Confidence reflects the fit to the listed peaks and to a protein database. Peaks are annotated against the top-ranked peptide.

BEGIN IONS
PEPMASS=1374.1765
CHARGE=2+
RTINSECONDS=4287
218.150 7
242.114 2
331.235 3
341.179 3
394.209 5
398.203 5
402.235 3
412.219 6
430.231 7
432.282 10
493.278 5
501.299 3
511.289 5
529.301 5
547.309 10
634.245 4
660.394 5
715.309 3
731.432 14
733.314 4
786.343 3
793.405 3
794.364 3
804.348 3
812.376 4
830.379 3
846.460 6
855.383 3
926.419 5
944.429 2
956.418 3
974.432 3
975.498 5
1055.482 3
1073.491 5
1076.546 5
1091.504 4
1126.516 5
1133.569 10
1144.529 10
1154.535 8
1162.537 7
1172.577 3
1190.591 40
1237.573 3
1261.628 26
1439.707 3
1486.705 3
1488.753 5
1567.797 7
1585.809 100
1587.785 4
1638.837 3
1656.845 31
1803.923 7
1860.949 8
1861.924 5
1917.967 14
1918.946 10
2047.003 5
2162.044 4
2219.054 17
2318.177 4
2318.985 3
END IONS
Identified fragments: 218.150 y2; 331.235 y3; 341.179 b4-H2O; 402.235 a5; 412.219 b5-H2O; 430.231 b5; 432.282 y4; 511.289 b6-H2O; 529.301 b6; 547.309 y5; 660.394 y6; 731.432 y7; 793.405 y16^2; 812.376 b9-H2O; 846.460 y8; 926.419 b11-H2O; 944.429 b11; 975.498 y9; 1073.491 b12-H2O; 1076.546 y10; 1091.504 b12; 1133.569 y11; 1144.529 b13-H2O; 1162.537 b13; 1172.577 y12-H2O; 1190.591 y12; 1261.628 y13; 1486.705 b16; 1488.753 y15; 1567.797 y16-H2O; 1585.809 y16; 1638.837 y17-H2O; 1656.845 y17; 1803.923 y18; 1860.949 y19; 1917.967 y20; 2047.003 y21; 2162.044 y22; 2219.054 y23
Candidates, best first:
#1 GLSTAVGDEGGFAPNLAGGTEDALDTIAK | 0.99
Mods: none
Chemical formula: C117H187N31O45
Monoisotopic mass: 2746.3297 Da
Error: +3.2 ppm
Share of listed intensity explained: 81%
Observed mass: 2746.338 Da
Order not shown by the fragments: G1-A5, N15-L16, A28-K29

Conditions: The origin of the sample is Maribacter sp. MAR_2009_72. Experimental condition: strain: MAR_2009_72 (DSM 29384); material: cells; medium: HaHa_100V with 0.3 g/L casamino acids; treatment: galactose; dose: 2 g/L; time: harvest at OD600 0.25. The enzyme used for digestion was trypsin. The instrument in this experiment was Q Exactive HF; ions were fragmented by HCD.